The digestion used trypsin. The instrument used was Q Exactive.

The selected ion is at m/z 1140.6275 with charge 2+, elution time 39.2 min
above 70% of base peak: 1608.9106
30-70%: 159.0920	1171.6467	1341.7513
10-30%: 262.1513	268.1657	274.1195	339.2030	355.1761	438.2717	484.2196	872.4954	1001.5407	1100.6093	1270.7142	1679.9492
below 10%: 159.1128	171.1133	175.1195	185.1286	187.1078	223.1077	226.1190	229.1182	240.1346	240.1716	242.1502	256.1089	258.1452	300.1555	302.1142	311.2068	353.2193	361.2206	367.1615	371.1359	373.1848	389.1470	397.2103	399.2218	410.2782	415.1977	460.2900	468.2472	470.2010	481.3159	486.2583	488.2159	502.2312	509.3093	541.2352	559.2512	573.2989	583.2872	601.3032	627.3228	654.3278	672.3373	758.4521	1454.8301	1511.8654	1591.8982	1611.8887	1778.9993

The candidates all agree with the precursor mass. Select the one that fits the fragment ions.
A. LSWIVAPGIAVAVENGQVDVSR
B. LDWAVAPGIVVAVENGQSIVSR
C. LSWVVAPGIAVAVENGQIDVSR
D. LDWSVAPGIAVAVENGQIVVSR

Chosen: D (LDWSVAPGIAVAVENGQIVVSR).

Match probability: 99%
Marked peaks:
* 1608.9106 = y16
* 159.0920 = W immonium
* 1341.7513 = y13
* 1171.6467 = y11
* 1679.9492 = y17
* 339.2030 = internal-APGI
* 1270.7142 = y12
* 1100.6093 = y10
* 1001.5407 = y9
* 872.4954 = y8
* 268.1657 = internal-VAP
* 484.2196 = b4-H2O
* 262.1513 = y2
* 438.2717 = internal-PGIAV
* 274.1195 = internal-WS
* 509.3093 = internal-PGIAVA
* 300.1555 = internal-AVE
* 371.1359 = internal-DWS-H2O
* 460.2900 = y4
* 175.1195 = y1
* 361.2206 = y3
* 502.2312 = b4
* 229.1182 = b2
* 256.1089 = internal-WS-H2O
* 1511.8654 = y15
* 758.4521 = y7
* 302.1142 = internal-DW
* 583.2872 = b5-H2O
* 258.1452 = internal-SVA
* 240.1346 = internal-SVA-H2O
* 672.3373 = b6
* 1591.8982 = y16-NH3
* 415.1977 = b3
* 187.1078 = internal-SV
* 654.3278 = b6-H2O
* 1454.8301 = y14
* 601.3032 = b5
* 171.1133 = internal-VA
* 389.1470 = internal-DWS
* 399.2218 = internal-VAVE
* 226.1190 = internal-APG
* 488.2159 = internal-DWSV
* 242.1502 = internal-QI
* 185.1286 = internal-IA
* 159.1128 = internal-SV-CO